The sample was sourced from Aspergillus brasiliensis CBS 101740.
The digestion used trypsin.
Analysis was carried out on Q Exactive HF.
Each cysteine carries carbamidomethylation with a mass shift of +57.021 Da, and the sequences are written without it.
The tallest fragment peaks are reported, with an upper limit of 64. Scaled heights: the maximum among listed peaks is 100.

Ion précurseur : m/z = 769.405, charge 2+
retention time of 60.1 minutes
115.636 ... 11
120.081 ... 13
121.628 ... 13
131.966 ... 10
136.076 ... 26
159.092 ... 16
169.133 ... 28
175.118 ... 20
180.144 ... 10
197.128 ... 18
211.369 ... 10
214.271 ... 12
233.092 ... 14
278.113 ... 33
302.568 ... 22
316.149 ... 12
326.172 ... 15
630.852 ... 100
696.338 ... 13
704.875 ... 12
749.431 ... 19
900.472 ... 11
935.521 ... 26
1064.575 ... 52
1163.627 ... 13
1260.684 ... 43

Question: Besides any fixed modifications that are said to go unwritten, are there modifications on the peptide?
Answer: No, nothing to report.

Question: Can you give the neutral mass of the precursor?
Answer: 1536.795 Da, i.e. (m/z − 1.00728) × 2.

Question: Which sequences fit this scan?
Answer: YNPVESVEKFVAR
Assignment confidence: confident

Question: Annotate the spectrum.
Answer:
- F immonium, 120.081
- Y immonium, 136.076
- PV-CO internal, 169.133
- y1, 175.118
- PV internal, 197.128
- b2, 278.113
- VES internal, 316.149
- PVE internal, 326.172
- y11²⁺, 630.852
- y6, 749.431
- y8, 935.521
- y9, 1064.575
- y10, 1163.627
- y11, 1260.684

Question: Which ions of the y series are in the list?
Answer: y1, y6, y8, y9, y10 and y11.

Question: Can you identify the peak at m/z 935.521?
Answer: It is y8 at m/z 935.521: the last 8 residues (SVEKFVAR), charge 1+.

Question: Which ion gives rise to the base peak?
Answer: You are looking at y11²⁺ at m/z 630.852, which corresponds to the last 11 residues (PVESVEKFVAR), charge 2+.